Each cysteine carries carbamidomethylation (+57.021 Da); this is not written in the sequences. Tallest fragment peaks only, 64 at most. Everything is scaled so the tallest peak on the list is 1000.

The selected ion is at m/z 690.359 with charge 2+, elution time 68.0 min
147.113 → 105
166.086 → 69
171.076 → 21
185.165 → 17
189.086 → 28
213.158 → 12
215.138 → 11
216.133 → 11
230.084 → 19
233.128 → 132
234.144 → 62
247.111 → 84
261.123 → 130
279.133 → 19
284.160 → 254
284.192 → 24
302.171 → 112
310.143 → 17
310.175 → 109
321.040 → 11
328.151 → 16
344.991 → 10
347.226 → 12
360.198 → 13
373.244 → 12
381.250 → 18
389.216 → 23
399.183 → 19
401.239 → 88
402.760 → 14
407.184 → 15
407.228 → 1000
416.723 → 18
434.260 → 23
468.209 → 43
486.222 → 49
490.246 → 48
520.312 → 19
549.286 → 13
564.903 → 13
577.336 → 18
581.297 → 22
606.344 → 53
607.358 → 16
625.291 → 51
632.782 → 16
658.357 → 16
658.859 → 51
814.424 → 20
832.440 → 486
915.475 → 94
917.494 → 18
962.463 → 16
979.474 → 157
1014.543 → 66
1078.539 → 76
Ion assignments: y1 (147.113), b2-H2O (171.076), int IV-CO (185.165), b2 (189.086), int IV (213.158), int TI (215.138), y2-H2O (216.133), y2 (234.144), int VM(ox) (247.111), b3-H2O (284.160), b3 (302.171), int PET (328.151), y3 (347.226), a4 (373.244), b4 (401.239), y8++ (416.723), y4 (434.260), int PETAS (486.222), y9++ (490.246), y6 (606.344), parent-CH4SO++ (658.357), y8-H2O (814.424), y8 (832.440), y9-CH4SO (915.475), y9 (979.474), y10-CH4SO (1014.543), y10 (1078.539)
Top hit: STIVM(ox)PETASISK (prob. 0.99)
Modifications: oxidation on M5; Calculated monoisotopic mass: 1378.7014 Da; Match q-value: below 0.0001; Protein's organism: Bdellovibrio bacteriovorus; Measured neutral mass: 1378.703 Da; Residues whose order the peaks leave open: S1-T2, P6-E7, T8-A9

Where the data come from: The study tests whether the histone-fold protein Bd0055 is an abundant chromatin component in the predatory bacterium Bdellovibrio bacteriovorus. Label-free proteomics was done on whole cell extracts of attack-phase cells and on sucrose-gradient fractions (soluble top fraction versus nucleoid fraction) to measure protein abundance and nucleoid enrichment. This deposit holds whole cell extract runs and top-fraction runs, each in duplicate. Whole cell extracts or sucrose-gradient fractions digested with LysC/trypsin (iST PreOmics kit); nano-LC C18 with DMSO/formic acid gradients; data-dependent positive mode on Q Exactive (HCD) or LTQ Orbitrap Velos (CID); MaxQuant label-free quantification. Digestion was done with trypsin. Fragmentation used: HCD.